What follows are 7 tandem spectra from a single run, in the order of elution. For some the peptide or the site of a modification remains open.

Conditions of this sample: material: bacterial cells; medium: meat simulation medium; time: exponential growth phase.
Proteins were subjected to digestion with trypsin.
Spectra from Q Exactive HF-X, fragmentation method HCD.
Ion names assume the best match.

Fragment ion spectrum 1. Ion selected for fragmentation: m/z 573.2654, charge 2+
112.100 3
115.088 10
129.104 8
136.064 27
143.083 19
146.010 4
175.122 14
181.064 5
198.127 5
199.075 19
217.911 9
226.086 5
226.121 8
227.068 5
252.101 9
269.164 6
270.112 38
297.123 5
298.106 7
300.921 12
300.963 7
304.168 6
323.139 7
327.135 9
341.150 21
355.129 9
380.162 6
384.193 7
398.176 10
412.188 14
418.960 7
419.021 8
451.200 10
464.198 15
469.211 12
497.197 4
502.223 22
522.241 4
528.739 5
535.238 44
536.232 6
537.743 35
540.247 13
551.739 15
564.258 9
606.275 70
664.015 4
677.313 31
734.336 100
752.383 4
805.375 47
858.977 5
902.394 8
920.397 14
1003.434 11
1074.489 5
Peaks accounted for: 175.122 y(1) +R | 304.168 y(2) +E | 464.198 y(3) +C[Carbamidomethyl] | 535.238 y(4) +A | 606.275 y(5) +A | 677.313 y(6) +A | 734.336 y(7) +G | 805.375 y(8) +A | 920.397 y(9) +D | 1003.434 y(10) +T[Dehydrated] | 502.223 y(10)^2 | 537.743 y(11)^2 +A | 143.083 b(2) +AA | 226.121 b(3) +T[Dehydrated] | 341.150 b(4) +D | 412.188 b(5) +A | 469.211 b(6) +G | 540.247 b(7) +A | 902.394 y(9)-H2O | 528.739 y(11)-H2O^2 | 323.139 b(4)-H2O | 451.200 b(6)-H2O | 522.241 b(7)-H2O | 115.088 a(2) | 198.127 a(3) | 384.193 a(5) | 564.258 precursor-H2O^2 | 181.064 int. T[Dehydrated]D-H2O | 199.075 int. T[Dehydrated]D | 252.101 int. AT[Dehydrated]D-H2O | 270.112 int. AT[Dehydrated]D | 327.135 int. T[Dehydrated]DAG
Match: AAT[Dehydrated]DAGAAAC[Carbamidomethyl]ER
Confidence in the match: 70%
Alternative assignments: AATD[Dehydrated]AGAAAC[Carbamidomethyl]ER 20%
These differ only in where the modification sits.
From protein: BMC domain-containing protein (eutM, A0A1D2LKC2) | Protein positions: 55-66 | Species: Brochothrix thermosphacta

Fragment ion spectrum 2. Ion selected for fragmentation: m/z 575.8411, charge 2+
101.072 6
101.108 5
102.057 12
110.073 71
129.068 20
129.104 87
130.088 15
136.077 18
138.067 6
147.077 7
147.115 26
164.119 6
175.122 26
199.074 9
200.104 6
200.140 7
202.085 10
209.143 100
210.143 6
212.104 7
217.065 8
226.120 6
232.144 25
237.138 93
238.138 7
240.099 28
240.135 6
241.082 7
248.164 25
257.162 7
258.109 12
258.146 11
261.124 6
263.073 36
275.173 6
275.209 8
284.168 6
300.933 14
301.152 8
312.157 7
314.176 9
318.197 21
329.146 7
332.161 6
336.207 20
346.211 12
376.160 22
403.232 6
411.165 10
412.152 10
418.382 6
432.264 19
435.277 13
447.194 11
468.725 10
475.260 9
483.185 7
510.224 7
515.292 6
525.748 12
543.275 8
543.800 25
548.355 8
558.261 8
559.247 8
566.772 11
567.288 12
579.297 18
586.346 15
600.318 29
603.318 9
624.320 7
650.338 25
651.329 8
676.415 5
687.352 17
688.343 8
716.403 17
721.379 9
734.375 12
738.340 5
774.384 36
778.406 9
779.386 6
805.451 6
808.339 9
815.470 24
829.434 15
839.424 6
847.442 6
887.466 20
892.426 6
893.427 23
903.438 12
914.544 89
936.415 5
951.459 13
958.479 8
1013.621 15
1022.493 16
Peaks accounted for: 147.115 y(1) +K | 275.173 y(2) +Q | 346.211 y(3) +A | 475.260 y(4) +E | 603.318 y(5) +Q | 716.403 y(6) +I | 815.470 y(7) +V | 914.544 y(8) +V | 1013.621 y(9) +V | 237.138 b(2) +HV | 336.207 b(3) +V | 435.277 b(4) +V | 548.355 b(5) +I | 676.415 b(6) +Q | 805.451 b(7) +E | 403.232 b(7)^2 | 129.104 y(1)-H2O | 130.088 y(1)-NH3 | 257.162 y(2)-H2O | 258.146 y(2)-NH3 | 318.197 b(3)-H2O | 209.143 a(2) | 101.072 imm Q | 101.108 imm K | 102.057 imm E | 110.073 imm H | 238.138 b(2)+i
Match: HVVVIQEAQK
Confidence in the match: 99%
Alternative assignments: none
Modified residues: none | Bond coverage: 9 of 9 | From protein: Alpha-ketoacid dehydrogenase subunit beta (pdhB, A0A1D2LSI4) | Protein positions: 256-265 | Species: Brochothrix thermosphacta | Cleavage: one end was not made by the enzyme

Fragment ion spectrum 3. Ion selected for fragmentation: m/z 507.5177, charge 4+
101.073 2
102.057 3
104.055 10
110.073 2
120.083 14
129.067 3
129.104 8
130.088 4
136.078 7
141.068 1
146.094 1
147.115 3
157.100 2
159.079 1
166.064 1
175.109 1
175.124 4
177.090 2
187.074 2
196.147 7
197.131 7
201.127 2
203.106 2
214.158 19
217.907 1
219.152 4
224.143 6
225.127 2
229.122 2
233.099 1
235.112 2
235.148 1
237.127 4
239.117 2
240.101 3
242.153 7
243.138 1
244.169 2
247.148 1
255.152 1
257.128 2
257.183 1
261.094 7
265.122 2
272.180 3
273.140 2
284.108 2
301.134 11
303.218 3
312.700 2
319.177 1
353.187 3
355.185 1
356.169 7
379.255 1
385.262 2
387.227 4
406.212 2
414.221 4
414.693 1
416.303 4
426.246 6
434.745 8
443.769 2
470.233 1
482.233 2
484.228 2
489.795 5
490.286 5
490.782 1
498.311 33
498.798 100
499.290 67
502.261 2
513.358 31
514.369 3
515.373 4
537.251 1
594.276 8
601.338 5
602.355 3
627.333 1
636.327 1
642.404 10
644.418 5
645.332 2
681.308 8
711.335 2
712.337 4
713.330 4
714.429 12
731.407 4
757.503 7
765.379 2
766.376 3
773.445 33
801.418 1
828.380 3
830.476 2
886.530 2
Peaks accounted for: 147.115 y(1) +K | 244.169 y(2) +P | 602.355 y(5) +TEK | 731.407 y(6) +E | 830.476 y(7) +V | 203.106 b(2) +TT | 801.418 b(7) | 129.104 y(1)-H2O | 130.088 y(1)-NH3 | 242.153 y(4)-H2O^2 | 175.109 a(2) | 102.057 imm E | 104.055 imm M | 136.078 imm Y
Match: TTIKENNMTYVETEKPK via the M+1 peak
Confidence in the match: 75%
Alternative assignments: none

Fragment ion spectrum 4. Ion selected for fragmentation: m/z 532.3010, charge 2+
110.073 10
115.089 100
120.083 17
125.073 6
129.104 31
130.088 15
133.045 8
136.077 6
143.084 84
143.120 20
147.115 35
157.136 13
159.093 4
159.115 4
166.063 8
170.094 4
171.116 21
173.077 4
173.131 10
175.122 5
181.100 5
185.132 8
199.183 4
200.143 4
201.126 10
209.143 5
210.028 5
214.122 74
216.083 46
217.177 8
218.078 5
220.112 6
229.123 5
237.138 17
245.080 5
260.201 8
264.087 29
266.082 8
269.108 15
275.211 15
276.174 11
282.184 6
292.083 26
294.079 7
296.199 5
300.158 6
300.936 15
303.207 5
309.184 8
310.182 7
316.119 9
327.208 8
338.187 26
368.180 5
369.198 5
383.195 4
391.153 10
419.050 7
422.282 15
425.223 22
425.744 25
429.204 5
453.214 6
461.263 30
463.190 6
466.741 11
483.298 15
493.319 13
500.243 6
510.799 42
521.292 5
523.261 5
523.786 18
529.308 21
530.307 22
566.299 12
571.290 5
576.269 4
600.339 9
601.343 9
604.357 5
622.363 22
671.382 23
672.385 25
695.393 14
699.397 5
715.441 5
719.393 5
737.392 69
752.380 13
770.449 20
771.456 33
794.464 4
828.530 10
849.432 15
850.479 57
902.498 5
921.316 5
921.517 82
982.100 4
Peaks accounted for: 147.115 y(1) +K | 275.211 y(2) +K | 422.282 y(3) +F | 493.319 y(4) +A | 622.363 y(5) +E | 737.392 y(6) +D | 369.198 y(6)^2 | 850.479 y(7) +L | 425.744 y(7)^2 | 921.517 y(8) +A | 461.263 y(8)^2 | 143.084 b(1) +[Carbamyl]-V | 214.122 b(2) +A | 327.208 b(3) +L | 129.104 y(1)-H2O | 130.088 y(1)-NH3 | 604.357 y(5)-H2O | 115.089 a(1) | 523.786 precursor-NH3^2 | 157.136 int. AL-CO | 185.132 int. AL | 201.126 int. LD-CO | 229.123 int. LD | 245.080 int. DE | 276.174 int. FK | 300.158 int. ALD | 316.119 int. DEA | 429.204 int. ALDE | 463.190 int. DEAF | 120.083 imm F
Match: [Carbamyl]-VALDEAFKK
Confidence in the match: 85%
Alternative assignments: none
Modified residues: carbamylation on the N-terminus | Bond coverage: 8 of 8 | From protein: Trigger factor (tig, A0A1D2L5E3) | Protein positions: 26-34 | Species: Brochothrix thermosphacta

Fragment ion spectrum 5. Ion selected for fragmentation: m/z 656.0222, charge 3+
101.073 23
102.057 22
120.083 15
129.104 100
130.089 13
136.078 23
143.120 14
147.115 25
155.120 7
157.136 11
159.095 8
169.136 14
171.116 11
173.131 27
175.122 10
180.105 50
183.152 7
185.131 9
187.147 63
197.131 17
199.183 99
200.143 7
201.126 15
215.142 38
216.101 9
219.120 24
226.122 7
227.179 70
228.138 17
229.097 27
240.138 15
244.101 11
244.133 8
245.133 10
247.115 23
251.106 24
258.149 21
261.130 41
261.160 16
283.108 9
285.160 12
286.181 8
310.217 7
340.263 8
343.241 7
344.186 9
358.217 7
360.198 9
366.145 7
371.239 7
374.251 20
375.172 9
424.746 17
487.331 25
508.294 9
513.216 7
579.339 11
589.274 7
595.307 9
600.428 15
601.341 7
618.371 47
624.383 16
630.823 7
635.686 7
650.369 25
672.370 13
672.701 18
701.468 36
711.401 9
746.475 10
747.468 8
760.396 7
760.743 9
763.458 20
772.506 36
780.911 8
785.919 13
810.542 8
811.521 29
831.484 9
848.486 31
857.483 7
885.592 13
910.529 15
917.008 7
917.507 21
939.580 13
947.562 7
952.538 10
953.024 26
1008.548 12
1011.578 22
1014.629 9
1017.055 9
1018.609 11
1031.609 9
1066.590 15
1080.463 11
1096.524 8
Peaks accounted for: 147.115 y(1) +K | 487.331 y(4) +LNL | 701.468 y(6) +TI | 772.506 y(7) +A | 885.592 y(8) +L | 1014.629 y(9) +E | 258.149 b(2) +EK | 1080.463 b(9) | 129.104 y(1)-H2O | 130.089 y(1)-NH3 | 240.138 b(2)-H2O | 589.274 b(5)-H2O | 102.057 a(1) | 101.073 imm Q | 136.078 imm Y
Match: EKEGYSQEELATILNLK via the M+1 peak
Confidence in the match: 85%
Alternative assignments: none
Modified residues: none | Bond coverage: 7 of 16 | From protein: Putative HTH-type transcriptional regulator (BTBSAS_60082, A0A1D2KEV7) | Protein positions: 12-28 | Species: Brochothrix thermosphacta

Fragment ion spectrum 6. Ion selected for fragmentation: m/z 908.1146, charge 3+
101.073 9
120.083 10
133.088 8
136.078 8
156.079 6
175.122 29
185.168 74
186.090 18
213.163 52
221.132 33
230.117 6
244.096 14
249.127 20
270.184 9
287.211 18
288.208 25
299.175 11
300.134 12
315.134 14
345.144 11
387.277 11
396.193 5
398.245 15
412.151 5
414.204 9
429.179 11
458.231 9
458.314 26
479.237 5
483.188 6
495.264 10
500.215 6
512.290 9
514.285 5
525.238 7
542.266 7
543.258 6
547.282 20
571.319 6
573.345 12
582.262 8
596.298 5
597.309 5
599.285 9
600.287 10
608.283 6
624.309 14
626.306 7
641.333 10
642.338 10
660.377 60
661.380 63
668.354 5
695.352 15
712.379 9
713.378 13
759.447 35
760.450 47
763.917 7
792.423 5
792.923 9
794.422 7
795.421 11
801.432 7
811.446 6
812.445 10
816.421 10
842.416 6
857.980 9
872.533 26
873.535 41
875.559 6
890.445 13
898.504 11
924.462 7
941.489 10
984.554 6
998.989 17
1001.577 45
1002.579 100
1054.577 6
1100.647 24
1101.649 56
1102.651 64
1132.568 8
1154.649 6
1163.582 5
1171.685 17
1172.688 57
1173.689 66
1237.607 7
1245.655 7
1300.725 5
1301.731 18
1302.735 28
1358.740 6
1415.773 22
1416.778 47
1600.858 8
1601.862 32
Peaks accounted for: none
Match: no peptide assigned

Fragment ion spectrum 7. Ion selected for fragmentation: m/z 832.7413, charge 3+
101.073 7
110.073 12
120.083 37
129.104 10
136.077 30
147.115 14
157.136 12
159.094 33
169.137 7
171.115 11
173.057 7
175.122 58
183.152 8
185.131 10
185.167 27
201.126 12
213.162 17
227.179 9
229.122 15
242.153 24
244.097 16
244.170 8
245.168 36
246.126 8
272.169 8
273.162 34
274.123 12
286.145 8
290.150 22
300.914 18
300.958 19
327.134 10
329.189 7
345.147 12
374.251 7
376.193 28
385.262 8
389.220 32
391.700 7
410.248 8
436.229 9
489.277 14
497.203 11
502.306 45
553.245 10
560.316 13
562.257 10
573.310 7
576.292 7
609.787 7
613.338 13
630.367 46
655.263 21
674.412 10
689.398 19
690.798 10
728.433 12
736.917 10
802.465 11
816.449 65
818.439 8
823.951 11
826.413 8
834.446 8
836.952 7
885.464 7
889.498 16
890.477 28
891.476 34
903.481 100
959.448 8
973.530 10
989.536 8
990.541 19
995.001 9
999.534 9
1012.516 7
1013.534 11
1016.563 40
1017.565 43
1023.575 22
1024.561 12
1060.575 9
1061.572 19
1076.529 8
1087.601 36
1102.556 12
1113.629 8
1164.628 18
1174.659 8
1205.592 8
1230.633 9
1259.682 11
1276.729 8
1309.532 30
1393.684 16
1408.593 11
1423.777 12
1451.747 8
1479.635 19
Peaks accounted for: 175.122 y(1) +R | 290.150 y(2) +D | 389.220 y(3) +V | 502.306 y(4) +L | 630.367 y(5) +Q | 816.449 y(6) +W | 903.481 y(7) +S | 1016.563 y(8) +L | 1087.601 y(9) +A | 173.057 b(2) +GD | 244.097 b(3) +A | 345.147 b(4) +T | 1309.532 b(11) | 655.263 b(11)^2 | 1408.593 b(12) +V | 1479.635 b(13) +A | 613.338 y(5)-NH3 | 885.464 y(7)-H2O | 999.534 y(8)-NH3 | 327.134 b(4)-H2O | 826.413 precursor-H2O^3 | 157.136 int. AL-CO | 171.115 int. VA | 185.131 int. AL | 185.167 int. LV-CO | 201.126 int. LS | 213.162 int. LV | 229.122 int. EV | 242.153 int. QL | 246.126 int. SW-CO | 274.123 int. SW | 101.073 imm Q | 110.073 imm H | 120.083 imm F | 136.077 imm Y | 159.094 imm W | 1017.565 y(8)+i
Match: GDATYFSHWDEVALSWQLVDR via the M+1 peak
Confidence in the match: 99%
Alternative assignments: none
Modified residues: none | Bond coverage: 13 of 20 | From protein: Glucose-6-phosphate 1-dehydrogenase (zwf, A0A1D2LZM3) | Protein positions: 429-449 | Species: Brochothrix thermosphacta